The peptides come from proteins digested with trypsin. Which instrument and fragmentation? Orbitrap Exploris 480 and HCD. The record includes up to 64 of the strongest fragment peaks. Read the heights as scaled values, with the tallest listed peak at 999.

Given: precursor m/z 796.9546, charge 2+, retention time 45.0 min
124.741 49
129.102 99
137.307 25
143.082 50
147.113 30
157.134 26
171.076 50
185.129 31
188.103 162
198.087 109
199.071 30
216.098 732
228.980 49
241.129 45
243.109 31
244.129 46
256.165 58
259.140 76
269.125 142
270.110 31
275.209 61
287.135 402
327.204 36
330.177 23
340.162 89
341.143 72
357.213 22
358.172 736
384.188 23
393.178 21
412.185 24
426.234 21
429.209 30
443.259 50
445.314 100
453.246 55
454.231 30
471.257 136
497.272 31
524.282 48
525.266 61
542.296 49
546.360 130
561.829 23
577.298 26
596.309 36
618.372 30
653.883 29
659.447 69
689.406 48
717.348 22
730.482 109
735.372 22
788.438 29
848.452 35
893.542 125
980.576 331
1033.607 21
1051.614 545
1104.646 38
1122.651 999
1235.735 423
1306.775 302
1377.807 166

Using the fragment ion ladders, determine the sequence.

At charge 2+, a precursor m/z of 796.9546 gives a neutral mass of 1591.895 Da.

y ions: C-terminus first, starting mass water plus a proton (19.018):
y1 147.113: +128.095 = K
y2 275.209: +128.096 = K
y4 445.314: +170.105 = a gap consistent with A + V, or G + L/I
y5 546.360: +101.046 = T
y6 659.447: +113.087 = L/I
y7 730.482: +71.035 = A
y8 893.542: +163.060 = Y
y9 980.576: +87.034 = S
y10 1051.614: +71.038 = A
y11 1122.651: +71.037 = A
y12 1235.735: +113.084 = L/I
y13 1306.775: +71.040 = A
y14 1377.807: +71.032 = A
Remainder from the last y ion to MH+: 215.09 = a gap consistent with N + T, or Q + S

Starting from a proton (1.007), the b series reads from the N-terminus:
b2 216.098: +215.091 = a gap consistent with N + T, or Q + S
b3 287.135: +71.037 = A
b4 358.172: +71.037 = A
b5 471.257: +113.085 = L/I
b6 542.296: +71.039 = A

Together the steps give [215.091 Da]AALAASYALT[170.105 Da]KK, with each open stretch written as its mass. L = Leu or Ile.

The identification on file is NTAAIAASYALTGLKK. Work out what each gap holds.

The gap of 215.091 is NT, calculated 215.091.
The gap of 170.105 is GL, calculated 170.106.
Calculated mass 1591.893 Da; observed 1591.895 Da.

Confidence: 99%
Peak identities:
y11: 1122.65
b4: 358.17
b2: 216.10
y10: 1051.61
y12: 1235.74
b3: 287.14
y9: 980.58
y13: 1306.78
y14: 1377.81
a2: 188.10
b3-H2O: 269.13
b5: 471.26
y5: 546.36
y8: 893.54
b2-H2O: 198.09
y7: 730.48
y4: 445.31
y1-H2O: 129.10
b4-H2O: 340.16
a3: 259.14
b4-NH3: 341.14
y6: 659.45
b6-NH3: 525.27
y2: 275.21
internal AAI: 256.17
b5-H2O: 453.25
internal AA: 143.08
a5: 443.26
b6: 542.30
b6-H2O: 524.28
y14++: 689.41
internal TAA: 244.13
y11-H2O: 1104.65
internal AAIA: 327.20
b7-NH3: 596.31
internal AI: 185.13
b3-NH3: 270.11
y1: 147.11
b2-NH3: 199.07
b5-NH3: 454.23
y12++: 618.37
p-NH3++: 788.44
internal AI-CO: 157.13
y11++: 561.83
a4: 330.18
internal TAAI: 357.21
y10-H2O: 1033.61
internal AASY: 393.18